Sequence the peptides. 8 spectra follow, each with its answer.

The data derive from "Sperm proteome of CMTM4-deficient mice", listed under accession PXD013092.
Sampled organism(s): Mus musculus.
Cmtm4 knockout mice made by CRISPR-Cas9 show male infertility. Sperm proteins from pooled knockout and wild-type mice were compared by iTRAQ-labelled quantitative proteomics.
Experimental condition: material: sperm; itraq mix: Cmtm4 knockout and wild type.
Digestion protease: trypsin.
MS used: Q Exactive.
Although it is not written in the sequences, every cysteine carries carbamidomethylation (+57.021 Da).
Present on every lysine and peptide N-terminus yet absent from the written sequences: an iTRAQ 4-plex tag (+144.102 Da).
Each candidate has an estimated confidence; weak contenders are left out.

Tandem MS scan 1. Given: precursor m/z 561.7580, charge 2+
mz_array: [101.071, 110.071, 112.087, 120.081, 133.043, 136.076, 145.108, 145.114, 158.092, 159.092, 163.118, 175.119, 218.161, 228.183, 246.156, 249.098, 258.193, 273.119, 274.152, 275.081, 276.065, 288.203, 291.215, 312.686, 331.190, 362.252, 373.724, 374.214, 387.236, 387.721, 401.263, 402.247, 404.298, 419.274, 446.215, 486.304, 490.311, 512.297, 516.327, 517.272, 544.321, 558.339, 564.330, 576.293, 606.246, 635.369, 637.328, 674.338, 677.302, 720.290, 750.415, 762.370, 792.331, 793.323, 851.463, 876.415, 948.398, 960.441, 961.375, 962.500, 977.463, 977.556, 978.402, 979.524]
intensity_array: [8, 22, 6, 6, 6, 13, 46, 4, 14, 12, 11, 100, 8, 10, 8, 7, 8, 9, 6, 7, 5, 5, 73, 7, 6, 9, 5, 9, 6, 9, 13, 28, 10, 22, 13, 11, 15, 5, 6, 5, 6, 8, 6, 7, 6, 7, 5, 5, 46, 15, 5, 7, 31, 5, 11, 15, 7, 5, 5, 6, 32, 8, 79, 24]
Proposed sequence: WDCNLDR
Assignment confidence: 99%
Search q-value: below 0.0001 | Source protein: P2X purinoceptor 4 (P2rx4, Q9JJX6) | Residues: 259-265 | Precursor neutral mass: 1121.501 Da
Peak labels: y1 at 175.119, y4 at 517.272, y5 at 677.302, y6 at 792.331, b1 at 331.190, b2 at 446.215, b3 at 606.246, b4 at 720.290, b6 at 948.398, y1-NH3 at 158.092, y2-NH3 at 273.119, immonium R-NH3 at 112.087, immonium C(cam) at 133.043, immonium W at 159.092, cleaved tag at 145.108

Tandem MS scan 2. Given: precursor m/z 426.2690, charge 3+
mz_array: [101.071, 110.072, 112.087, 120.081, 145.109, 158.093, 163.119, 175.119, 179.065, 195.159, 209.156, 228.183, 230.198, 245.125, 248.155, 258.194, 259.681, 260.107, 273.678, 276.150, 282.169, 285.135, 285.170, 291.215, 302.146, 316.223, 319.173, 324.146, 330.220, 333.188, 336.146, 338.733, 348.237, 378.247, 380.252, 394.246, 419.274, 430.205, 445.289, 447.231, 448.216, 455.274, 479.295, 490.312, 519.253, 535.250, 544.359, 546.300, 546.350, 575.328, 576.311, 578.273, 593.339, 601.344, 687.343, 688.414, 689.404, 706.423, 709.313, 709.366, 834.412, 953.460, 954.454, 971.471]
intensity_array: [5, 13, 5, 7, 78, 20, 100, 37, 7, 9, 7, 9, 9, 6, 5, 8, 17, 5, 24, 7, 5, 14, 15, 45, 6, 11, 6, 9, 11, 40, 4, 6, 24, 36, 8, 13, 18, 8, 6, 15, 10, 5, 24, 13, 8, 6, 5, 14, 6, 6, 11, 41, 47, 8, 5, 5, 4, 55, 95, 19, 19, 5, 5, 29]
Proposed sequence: KELQAAGK
Assignment confidence: 99%
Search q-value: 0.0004 | Precursor neutral mass: 1275.785 Da
Peak labels: y1 at 291.215, y2 at 348.237, y3 at 419.274, y4 at 490.312, b1(2+) at 209.156, b2 at 546.350, b2(2+) at 273.678, b3(2+) at 330.220, b4(2+) at 394.246, y5-NH3 at 601.344, immonium Q at 101.071, cleaved tag at 145.109

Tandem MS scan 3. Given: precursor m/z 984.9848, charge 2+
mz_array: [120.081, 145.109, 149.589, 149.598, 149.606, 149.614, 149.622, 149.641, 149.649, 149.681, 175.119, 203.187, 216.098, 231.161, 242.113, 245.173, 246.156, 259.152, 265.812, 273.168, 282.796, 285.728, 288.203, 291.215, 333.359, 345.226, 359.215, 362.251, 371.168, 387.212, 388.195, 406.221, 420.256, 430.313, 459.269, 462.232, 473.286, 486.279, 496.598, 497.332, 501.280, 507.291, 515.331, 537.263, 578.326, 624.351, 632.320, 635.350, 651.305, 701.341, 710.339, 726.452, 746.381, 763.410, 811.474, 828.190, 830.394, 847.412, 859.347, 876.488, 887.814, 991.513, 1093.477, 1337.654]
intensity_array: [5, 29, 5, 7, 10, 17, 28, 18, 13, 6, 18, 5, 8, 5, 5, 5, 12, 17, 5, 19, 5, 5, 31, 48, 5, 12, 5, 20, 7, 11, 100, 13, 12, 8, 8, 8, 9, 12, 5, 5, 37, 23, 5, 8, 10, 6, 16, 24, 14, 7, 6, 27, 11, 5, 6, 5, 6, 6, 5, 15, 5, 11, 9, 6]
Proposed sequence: QDIMSQMDLQGASEK
Assignment confidence: 99%
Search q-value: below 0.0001 | Source protein: Outer dynein arm-docking complex subunit 4 (Odad4, Q9D4B2) | Residues: 508-522 | Precursor neutral mass: 1967.955 Da
Peak labels: y1 at 291.215, y2 at 420.256, y3 at 507.291, y4 at 578.326, y5 at 635.350, y6 at 763.410, y7 at 876.488, y8 at 991.513, y11 at 1337.654, b1 at 273.168, b2 at 388.195, b3 at 501.280, b4 at 632.320, b6 at 847.412, b8 at 1093.477, y6-NH3 at 746.381, b2-NH3 at 371.168, b5-H2O at 701.341, b6-NH3 at 830.394, a1 at 245.173, a3 at 473.286, internal SQ at 216.098, cleaved tag at 145.109

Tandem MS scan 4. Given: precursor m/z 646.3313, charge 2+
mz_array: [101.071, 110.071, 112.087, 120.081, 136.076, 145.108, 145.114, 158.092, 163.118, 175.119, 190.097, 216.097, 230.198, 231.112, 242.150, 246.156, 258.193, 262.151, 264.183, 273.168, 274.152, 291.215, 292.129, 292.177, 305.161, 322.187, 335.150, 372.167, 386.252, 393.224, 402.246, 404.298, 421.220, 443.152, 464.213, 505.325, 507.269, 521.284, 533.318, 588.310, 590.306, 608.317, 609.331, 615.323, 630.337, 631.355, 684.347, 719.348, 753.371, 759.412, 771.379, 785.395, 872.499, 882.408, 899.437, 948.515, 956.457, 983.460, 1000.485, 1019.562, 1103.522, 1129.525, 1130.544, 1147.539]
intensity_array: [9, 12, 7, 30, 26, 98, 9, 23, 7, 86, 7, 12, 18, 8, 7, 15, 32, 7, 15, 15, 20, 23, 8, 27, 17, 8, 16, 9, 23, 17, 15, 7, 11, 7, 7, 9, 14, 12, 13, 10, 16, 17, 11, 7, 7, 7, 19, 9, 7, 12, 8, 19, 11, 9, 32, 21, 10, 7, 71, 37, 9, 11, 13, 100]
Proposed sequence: FTNTYQAFR
Assignment confidence: 99%
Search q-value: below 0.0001 | Source protein: Mitochondrial nicotinamide adenine dinucleotide transporter SLC25A51 (Slc25a51, Q5HZI9) | Residues: 155-163 | Precursor neutral mass: 1290.648 Da
Peak labels: y1 at 175.119, y2 at 322.187, y4 at 521.284, y5 at 684.347, y6 at 785.395, y8 at 1000.485, b1 at 292.177, b2 at 393.224, b3 at 507.269, b4 at 608.317, b5 at 771.379, b6 at 899.437, y1-NH3 at 158.092, y2-NH3 at 305.161, y8-NH3 at 983.460, b4-H2O at 590.306, b5-H2O at 753.371, b6-NH3 at 882.408, a1 at 264.183, internal TN at 216.097, internal YQ at 292.129, internal TYQA at 464.213, immonium Q at 101.071, immonium R-NH3 at 112.087, immonium F at 120.081, immonium Y at 136.076, cleaved tag at 145.108

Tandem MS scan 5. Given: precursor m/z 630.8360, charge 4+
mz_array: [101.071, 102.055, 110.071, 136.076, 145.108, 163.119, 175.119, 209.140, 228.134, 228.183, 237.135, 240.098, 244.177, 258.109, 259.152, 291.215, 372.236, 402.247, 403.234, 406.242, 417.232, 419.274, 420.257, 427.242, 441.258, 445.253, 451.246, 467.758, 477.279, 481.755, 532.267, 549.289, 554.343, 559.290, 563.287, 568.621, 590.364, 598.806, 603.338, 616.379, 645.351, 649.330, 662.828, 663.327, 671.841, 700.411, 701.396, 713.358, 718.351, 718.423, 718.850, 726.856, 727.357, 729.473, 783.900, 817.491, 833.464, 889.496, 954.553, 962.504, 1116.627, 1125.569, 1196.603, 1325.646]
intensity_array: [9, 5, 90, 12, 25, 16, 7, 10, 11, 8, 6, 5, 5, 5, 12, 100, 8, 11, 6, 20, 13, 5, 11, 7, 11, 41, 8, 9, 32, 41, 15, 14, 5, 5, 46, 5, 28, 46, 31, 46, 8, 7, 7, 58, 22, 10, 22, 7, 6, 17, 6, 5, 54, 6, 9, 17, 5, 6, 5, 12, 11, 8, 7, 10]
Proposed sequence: AEKSEEYAEQLHVQLADK
Assignment confidence: 99%
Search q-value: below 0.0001 | Precursor neutral mass: 2519.315 Da
Peak labels: y1 at 291.215, y2 at 406.242, y3 at 477.279, y4 at 590.364, y5 at 718.423, y6 at 817.491, y7 at 954.553, b5 at 833.464, b5(2+) at 417.232, b6 at 962.504, b6(2+) at 481.755, b7 at 1125.569, b7(2+) at 563.287, b8 at 1196.603, b8(2+) at 598.806, b9 at 1325.646, b9(2+) at 663.327, b10(2+) at 727.357, b11(2+) at 783.900, b12(3+) at 568.621, y5-H2O at 700.411, y5-NH3 at 701.396, b10-H2O(2+) at 718.351, b10-NH3(2+) at 718.850, internal HV-CO at 209.140, internal VQ at 228.134, internal HV at 237.135, internal EQ-H2O at 240.098, internal EQ at 258.109, internal EK at 402.247, immonium Q at 101.071, immonium E at 102.055, immonium H at 110.071, immonium Y at 136.076, cleaved tag at 145.108

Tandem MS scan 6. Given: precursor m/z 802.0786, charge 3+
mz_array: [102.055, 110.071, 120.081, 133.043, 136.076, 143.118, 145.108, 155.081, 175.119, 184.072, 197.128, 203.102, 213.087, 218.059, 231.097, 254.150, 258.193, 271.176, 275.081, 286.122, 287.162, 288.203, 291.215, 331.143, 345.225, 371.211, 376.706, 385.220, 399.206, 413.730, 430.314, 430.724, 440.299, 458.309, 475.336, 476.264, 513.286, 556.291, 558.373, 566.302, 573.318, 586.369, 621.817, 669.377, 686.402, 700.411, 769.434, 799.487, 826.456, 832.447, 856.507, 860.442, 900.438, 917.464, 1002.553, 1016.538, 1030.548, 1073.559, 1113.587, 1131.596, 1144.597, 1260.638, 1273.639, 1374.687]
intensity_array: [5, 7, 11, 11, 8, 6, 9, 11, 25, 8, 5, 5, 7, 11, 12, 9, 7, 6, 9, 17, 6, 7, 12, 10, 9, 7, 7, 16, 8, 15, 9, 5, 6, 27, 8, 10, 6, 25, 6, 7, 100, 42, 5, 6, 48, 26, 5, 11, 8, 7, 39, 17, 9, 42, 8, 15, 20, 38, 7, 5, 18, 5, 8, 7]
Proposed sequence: LSLQNCGLTEAGCGILPGMLR
Assignment confidence: 99%
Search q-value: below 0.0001 | Source protein: Ribonuclease inhibitor (Rnh1, Q91VI7) | Residues: 85-105 | Precursor neutral mass: 2403.214 Da
Peak labels: y1 at 175.119, y2 at 288.203, y4 at 476.264, y5 at 573.318, y5(2+) at 287.162, y6 at 686.402, y7 at 799.487, y8 at 856.507, y9 at 1016.538, y10 at 1073.559, y11 at 1144.597, y12 at 1273.639, y13 at 1374.687, b1 at 258.193, b2 at 345.225, b3 at 458.309, b4 at 586.369, b5 at 700.411, b6 at 860.442, b7 at 917.464, b8 at 1030.548, b9 at 1131.596, b10 at 1260.638, y2-NH3 at 271.176, y5-NH3 at 556.291, y6-NH3 at 669.377, b3-H2O at 440.299, b7-NH3 at 900.438, b9-H2O at 1113.587, a3 at 430.314, a4 at 558.373, a6 at 832.447, a8 at 1002.553, internal PG at 155.081, internal TE-CO at 203.102, internal TE-H2O at 213.087, internal CG at 218.059, internal TE at 231.097, internal NC at 275.081, internal PGM at 286.122, internal CGL at 331.143, internal LPGM at 399.206, immonium E at 102.055, immonium C(cam) at 133.043, cleaved tag at 145.108

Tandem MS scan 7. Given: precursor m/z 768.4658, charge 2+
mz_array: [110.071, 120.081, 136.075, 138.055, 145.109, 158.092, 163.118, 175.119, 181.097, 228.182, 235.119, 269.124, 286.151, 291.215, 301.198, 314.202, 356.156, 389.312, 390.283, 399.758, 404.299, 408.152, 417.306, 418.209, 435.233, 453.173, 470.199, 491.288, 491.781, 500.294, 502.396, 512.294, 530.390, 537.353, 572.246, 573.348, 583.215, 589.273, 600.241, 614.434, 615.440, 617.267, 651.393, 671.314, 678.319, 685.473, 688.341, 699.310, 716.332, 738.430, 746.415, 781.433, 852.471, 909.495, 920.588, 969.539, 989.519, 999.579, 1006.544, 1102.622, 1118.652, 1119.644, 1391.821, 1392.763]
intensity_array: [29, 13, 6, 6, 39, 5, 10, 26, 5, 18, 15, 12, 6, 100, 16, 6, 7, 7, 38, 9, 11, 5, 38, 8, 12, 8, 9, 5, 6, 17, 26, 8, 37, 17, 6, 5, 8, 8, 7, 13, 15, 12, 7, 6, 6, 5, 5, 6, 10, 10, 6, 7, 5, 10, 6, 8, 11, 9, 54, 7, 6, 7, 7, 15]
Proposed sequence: KIPGNSNFVK
Assignment confidence: 99%
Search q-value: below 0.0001 | Source protein: Glycerol kinase 2 (Gk2, Q9WU65) | Residues: 129-138 | Precursor neutral mass: 1534.917 Da
Peak labels: y1 at 291.215, y2 at 390.283, y3 at 537.353, y4 at 651.393, y5 at 738.430, y6 at 852.471, y7 at 909.495, y8 at 1006.544, b1 at 417.306, b2 at 530.390, b5(2+) at 399.758, b7 at 999.579, b7(2+) at 500.294, y8-NH3 at 989.519, b7-H2O(2+) at 491.288, b7-NH3(2+) at 491.781, a1 at 389.312, a2 at 502.396, internal PGN at 269.124, internal PGNS at 356.156, internal PGNSN at 470.199, internal PGNSNF at 617.267, immonium F at 120.081, cleaved tag at 145.109

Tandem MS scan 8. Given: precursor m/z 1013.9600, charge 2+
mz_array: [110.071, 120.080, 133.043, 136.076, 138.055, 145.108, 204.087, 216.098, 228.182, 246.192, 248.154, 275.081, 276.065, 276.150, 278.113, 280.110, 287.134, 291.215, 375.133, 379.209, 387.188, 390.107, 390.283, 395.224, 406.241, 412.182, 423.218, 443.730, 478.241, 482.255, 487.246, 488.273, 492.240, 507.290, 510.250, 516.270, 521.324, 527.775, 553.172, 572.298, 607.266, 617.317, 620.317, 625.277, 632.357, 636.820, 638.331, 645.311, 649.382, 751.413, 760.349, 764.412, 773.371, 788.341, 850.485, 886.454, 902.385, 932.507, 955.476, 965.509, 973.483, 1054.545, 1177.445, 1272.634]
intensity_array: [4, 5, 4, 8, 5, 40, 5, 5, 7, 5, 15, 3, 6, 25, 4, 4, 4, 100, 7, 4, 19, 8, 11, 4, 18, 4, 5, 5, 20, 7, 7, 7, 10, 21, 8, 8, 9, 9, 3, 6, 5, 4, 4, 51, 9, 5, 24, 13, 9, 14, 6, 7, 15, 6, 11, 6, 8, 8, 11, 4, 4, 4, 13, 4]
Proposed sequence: MFSDYNCDVLMTDK
Assignment confidence: 99%
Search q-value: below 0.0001 | Precursor neutral mass: 2025.905 Da
Peak labels: y1 at 291.215, y2 at 406.241, y3 at 507.290, y4 at 638.331, y5 at 751.413, y6 at 850.485, y7 at 965.509, b1 at 276.150, b2 at 423.218, b3 at 510.250, b4 at 625.277, b5 at 788.341, b6 at 902.385, b8 at 1177.445, y4-H2O at 620.317, b3-H2O at 492.240, b4-H2O at 607.266, a1 at 248.154, a2 at 395.224, a3 at 482.255, a5 at 760.349, internal NC at 275.081, internal CD at 276.065, internal YN at 278.113, internal CDV at 375.133, internal NCD at 390.107, internal DYNC at 553.172, immonium F at 120.080, immonium C(cam) at 133.043, immonium Y at 136.076, cleaved tag at 145.108